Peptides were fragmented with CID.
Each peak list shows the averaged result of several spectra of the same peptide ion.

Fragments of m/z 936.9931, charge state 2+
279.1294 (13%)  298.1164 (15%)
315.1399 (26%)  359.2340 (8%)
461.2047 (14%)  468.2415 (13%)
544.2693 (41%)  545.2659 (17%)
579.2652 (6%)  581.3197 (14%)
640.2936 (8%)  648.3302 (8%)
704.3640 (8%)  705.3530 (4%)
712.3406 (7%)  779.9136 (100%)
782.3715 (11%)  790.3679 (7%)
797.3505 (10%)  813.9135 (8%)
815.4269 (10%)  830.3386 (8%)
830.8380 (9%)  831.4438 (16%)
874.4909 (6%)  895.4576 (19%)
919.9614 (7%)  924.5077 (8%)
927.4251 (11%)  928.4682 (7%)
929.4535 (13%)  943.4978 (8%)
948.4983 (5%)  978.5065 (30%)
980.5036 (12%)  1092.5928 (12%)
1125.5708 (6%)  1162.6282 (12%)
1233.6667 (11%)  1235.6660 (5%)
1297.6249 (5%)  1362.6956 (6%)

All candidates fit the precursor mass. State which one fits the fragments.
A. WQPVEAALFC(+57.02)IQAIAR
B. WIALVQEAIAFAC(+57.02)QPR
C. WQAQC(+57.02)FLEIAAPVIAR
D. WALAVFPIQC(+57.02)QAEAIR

Option A, WQPVEAALFC(+57.02)IQAIAR.

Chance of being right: 99%
Peak labels: b2-NH3 at 298.1164, b2 at 315.1399, y3 at 359.2340, int. PVEAA at 468.2415, int. PVEAAL at 581.3197, b5 at 640.2936, y14²⁺ at 779.9136, b7 at 782.3715, y7 at 831.4438, b8 at 895.4576, precursor-NH3²⁺ at 928.4682, y8 at 978.5065, y10 at 1162.6282, y11 at 1233.6667, b11-H2O at 1297.6249, y12 at 1362.6956